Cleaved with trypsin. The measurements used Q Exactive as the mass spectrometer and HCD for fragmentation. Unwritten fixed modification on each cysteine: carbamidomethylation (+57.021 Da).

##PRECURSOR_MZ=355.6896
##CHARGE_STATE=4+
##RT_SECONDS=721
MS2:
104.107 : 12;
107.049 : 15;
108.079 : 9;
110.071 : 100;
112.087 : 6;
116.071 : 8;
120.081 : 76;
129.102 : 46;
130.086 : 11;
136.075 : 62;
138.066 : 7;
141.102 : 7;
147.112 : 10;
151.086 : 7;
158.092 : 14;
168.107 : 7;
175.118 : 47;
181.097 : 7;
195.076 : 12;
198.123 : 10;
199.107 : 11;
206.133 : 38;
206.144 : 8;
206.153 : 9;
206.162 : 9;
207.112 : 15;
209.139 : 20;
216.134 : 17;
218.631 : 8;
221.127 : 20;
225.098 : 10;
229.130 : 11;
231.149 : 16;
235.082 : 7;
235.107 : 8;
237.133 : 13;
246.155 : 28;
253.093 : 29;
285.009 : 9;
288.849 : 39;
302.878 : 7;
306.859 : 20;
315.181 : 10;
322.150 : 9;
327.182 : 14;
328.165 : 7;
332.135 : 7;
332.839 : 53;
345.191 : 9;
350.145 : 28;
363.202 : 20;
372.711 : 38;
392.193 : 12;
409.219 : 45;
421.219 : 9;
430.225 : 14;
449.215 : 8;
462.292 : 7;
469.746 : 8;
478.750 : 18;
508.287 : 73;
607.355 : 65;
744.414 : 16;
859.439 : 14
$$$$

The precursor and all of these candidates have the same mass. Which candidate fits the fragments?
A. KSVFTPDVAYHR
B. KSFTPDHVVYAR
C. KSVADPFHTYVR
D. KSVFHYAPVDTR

B, peptide KSFTPDHVVYAR.

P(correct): 99%
Identified fragments:
Imm-H: 110.071
Imm-R-NH3: 112.087
Imm-F: 120.081
Imm-Y: 136.075
y1-NH3: 158.092
y1: 175.118
b2-H2O: 198.123
b2-NH3: 199.107
int(SF-CO): 207.112
int(HV-CO): 209.139
b2: 216.134
int(DH-CO): 225.098
y2-NH3: 229.130
int(SF): 235.107
int(HV): 237.133
y2: 246.155
int(DH): 253.093
b3-H2O: 345.191
int(PDH): 350.145
b3: 363.202
y6^2: 372.711
y3-NH3: 392.193
y3: 409.219
y7-H2O^2: 421.219
y7^2: 430.225
int(PDHV): 449.215
y8-H2O^2: 469.746
y8^2: 478.750
y4: 508.287
y5: 607.355
y6: 744.414
y7: 859.439